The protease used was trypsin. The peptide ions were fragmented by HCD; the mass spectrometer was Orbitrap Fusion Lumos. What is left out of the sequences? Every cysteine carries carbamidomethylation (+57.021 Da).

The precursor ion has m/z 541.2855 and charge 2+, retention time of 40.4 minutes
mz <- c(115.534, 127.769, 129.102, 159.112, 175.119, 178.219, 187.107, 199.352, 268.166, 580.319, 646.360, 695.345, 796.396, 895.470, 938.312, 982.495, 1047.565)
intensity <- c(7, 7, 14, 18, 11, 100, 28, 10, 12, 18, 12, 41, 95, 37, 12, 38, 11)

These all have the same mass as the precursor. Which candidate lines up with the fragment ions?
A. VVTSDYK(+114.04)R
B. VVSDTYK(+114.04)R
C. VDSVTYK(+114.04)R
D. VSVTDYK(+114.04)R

Answer: D (VSVTDYK(+114.04)R).

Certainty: very high
Fragment assignments: 175.12 -> y1 | 580.32 -> y3 | 695.35 -> y4 | 796.40 -> y5 | 895.47 -> y6 | 982.50 -> y7 | 187.11 -> b2 | 268.17 -> b3-H2O | 159.11 -> a2